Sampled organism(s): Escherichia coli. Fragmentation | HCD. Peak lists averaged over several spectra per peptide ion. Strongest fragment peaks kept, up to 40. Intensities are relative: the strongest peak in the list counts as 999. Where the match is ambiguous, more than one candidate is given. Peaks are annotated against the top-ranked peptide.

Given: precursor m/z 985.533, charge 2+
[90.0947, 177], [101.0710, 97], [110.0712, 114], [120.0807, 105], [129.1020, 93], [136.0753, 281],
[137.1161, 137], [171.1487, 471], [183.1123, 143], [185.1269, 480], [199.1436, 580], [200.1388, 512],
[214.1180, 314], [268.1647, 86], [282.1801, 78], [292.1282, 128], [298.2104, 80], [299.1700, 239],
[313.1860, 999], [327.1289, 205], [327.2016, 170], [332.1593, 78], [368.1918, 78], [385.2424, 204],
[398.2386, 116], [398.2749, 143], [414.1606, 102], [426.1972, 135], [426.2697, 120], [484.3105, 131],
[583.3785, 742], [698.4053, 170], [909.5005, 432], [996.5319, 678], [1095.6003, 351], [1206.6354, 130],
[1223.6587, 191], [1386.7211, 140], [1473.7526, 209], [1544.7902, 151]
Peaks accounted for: y1+ (185.1269), y2+ (298.2104), y3+ (385.2424), y4+ (484.3105), y5+ (583.3785), y6+ (698.4053), y8+ (909.5005), y9+ (996.5319), y10+ (1095.6003), y11+ (1223.6587), y12+ (1386.7211), y13+ (1473.7526), y14+ (1544.7902), b2+ (199.1436), b3+ (313.1860), b4+ (426.2697), y11-NH3+ (1206.6354), a2+ (171.1487), a4+ (398.2749), internal-VN (214.1180), internal-YQ (292.1282), internal-NIA (299.1700), internal-PND (327.1289), internal-VNI (327.2016), internal-VNIA (398.2386), internal-SPND (414.1606), internal-PNDV (426.1972), imm. Q (101.0710), imm. Y (136.0753)
Possible sequences: {"VVNIASYQVSPNDVVSIR(+10)": 0.99}
Molecular formula: C80[13C]6H142N20[15N]4O28 | Bonds covered: 15 of 17 | Source protein: Small ribosomal subunit protein uS4 (rpsD, P0A7V8)